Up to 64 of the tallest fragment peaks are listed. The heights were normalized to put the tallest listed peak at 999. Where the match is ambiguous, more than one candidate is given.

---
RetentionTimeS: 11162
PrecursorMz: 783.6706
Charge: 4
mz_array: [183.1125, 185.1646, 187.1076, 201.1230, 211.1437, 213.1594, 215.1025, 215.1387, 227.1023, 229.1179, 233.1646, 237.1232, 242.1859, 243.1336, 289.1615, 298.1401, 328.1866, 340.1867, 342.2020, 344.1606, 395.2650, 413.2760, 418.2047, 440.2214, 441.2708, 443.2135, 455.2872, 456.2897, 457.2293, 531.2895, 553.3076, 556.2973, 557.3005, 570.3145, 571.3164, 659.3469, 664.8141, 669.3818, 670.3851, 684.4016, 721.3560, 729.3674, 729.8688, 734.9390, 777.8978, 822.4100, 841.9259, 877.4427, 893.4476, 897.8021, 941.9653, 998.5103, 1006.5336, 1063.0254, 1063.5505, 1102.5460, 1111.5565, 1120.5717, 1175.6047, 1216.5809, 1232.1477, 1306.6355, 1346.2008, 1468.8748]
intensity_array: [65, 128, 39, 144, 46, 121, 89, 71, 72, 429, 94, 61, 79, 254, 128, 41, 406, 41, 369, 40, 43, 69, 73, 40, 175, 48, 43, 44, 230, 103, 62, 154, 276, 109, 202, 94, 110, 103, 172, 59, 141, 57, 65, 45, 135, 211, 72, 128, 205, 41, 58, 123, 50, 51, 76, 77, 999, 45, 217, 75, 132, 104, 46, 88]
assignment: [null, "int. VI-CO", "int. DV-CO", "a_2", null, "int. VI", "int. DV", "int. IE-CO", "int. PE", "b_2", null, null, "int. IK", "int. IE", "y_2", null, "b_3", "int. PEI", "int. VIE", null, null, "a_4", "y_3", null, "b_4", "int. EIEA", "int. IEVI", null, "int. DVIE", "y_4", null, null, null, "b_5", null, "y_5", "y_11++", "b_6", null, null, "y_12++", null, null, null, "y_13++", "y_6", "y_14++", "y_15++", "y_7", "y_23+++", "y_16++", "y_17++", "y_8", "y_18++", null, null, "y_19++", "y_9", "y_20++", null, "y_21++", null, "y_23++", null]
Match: IDVIEVIKPEIEAQLIGENIAYQLENR and a sodium ion in place of a proton (+21.982 Da), position not fixed by the fragments (very likely, 90%)
Protein's organism: Chlorobaculum tepidum

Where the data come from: Organism(s): Chlorobaculum tepidum TLS. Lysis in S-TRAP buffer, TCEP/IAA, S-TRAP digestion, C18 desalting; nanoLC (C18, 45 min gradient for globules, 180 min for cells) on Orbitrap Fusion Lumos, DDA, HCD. Recorded for this sample: material: whole cell lysate; time: 40 hours post incubation. Proteins were proteolysed with trypsin. Peptides were fragmented with HCD.